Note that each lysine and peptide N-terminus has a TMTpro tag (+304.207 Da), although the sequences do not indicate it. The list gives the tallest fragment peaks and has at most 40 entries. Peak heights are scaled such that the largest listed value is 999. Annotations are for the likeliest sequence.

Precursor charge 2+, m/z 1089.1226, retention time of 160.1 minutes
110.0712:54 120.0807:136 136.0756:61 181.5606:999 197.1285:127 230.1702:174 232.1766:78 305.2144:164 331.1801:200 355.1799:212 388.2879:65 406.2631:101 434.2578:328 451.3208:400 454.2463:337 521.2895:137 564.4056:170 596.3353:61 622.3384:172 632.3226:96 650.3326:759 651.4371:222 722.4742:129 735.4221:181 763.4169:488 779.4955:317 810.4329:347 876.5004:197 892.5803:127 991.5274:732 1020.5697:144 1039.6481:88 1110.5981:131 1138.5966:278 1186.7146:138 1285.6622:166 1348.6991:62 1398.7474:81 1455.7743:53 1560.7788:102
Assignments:
- imm F, 120.08
- cleaved tag, 305.21
- a1, 406.26
- b1, 434.26
- y1, 451.32
- b2, 521.29
- y2, 564.41
- a3, 622.34
- b3-H2O, 632.32
- b3, 650.33
- y3, 651.44
- y4, 722.47
- a4, 735.42
- b4, 763.42
- y5, 779.50
- b5, 876.50
- y6, 892.58
- b6, 991.53
- y7, 1039.65
- a7, 1110.60
- b7, 1138.60
- y8, 1186.71
- b8, 1285.66
- b9, 1398.75
- b10, 1455.77
Top candidate: ESEIIDFFLGASLK [confident, 99%]
Mods: only the fixed ones; Theoretical neutral mass: 2176.2277 Da; Intensity explained: 66%; Cleavages seen: 13 of 13; Protein match: Small ribosomal subunit protein uS5 (RPS2, P15880); Position in protein: 90-103; Protein's organism: Homo sapiens; Residues the ladder does not order: none

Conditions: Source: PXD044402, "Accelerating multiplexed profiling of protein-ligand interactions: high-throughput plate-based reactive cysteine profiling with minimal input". Sample origin: Homo sapiens. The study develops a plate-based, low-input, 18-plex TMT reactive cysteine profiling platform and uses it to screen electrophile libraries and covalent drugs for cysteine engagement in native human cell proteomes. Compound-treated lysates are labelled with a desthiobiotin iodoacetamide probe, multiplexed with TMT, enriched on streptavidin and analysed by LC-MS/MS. Sample details: strain: HEK293T; material: cell lysate; extract: DBIA-labelled cysteine peptides, streptavidin enrichment. Protease used: trypsin. Fragmentation: HCD; instrument: Orbitrap Eclipse.